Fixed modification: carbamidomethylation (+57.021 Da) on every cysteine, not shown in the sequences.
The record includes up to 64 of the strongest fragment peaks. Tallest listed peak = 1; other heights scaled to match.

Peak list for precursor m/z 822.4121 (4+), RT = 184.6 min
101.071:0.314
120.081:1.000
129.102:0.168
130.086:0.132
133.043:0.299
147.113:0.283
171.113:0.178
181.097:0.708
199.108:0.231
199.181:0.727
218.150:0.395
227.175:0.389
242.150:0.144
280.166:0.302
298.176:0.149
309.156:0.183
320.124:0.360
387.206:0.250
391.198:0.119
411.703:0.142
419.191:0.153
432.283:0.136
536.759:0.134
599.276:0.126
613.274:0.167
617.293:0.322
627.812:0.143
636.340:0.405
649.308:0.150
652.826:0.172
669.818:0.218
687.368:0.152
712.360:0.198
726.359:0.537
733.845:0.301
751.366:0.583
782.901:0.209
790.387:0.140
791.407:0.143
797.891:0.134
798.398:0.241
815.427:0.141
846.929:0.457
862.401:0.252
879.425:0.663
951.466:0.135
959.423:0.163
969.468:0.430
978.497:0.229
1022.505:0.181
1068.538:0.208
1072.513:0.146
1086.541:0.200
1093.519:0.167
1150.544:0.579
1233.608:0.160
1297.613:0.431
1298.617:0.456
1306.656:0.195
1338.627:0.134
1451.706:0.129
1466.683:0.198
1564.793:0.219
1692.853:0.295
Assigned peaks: y1 +K at 147.113, y2 +A at 218.150, y4 +TI at 432.283, y6 +GM[Oxidation] at 636.340, y7 +D at 751.366, y8 +Q at 879.425, y9 +V at 978.497, y10 +D at 1093.519, y11 +G at 1150.544, y12 +F at 1297.613, y12^2+ at 649.308, y15^2+ +PTV at 797.891, b2 +LL at 227.175, b3 +C at 387.206, b13^2+ at 652.826, b14 +F at 1451.706, b14^2+ at 726.359, b15 +I at 1564.793, b15^2+ at 782.901, b16 +Q at 1692.853, b16^2+ at 846.929, y1-H2O at 129.102, y1-NH3 at 130.086, y7-CH4SO at 687.368, y8-CH4SO at 815.427, y8-NH3 at 862.401, y11-CH4SO at 1086.541, y12-CH4SO at 1233.608, a2 at 199.181, int GI at 171.113, int PT-H2O at 181.097, int PT at 199.108, int IQ at 242.150, int PTV-H2O at 280.166, int PTV at 298.176, int FGD at 320.124, int VFGD at 419.191, int PTVFGD at 617.293, Q immonium at 101.071, F immonium at 120.081, C(cam) immonium at 133.043, y15^2+ M+1 at 798.398, y12 M+1 at 1298.617
Plausible peptides:
1. LLCGGGIAADRGYFIQPTVFGDVQDGM[Oxidation]TIAK (99%)
Molecular formula: C145H228N38O45S2 | Monoisotopic mass: 3285.6162 Da | Mass error: +0.9 ppm | Explained intensity: 78% | Protein match: Aldehyde dehydrogenase, mitochondrial (ALDH2, P05091) | Neutral mass: 3285.619 Da

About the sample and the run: In terms of species, the sample is from Homo sapiens. Conditions of this sample: method: Q Exactive, LC-MS/MS. The digestion used trypsin. Fragmented by HCD.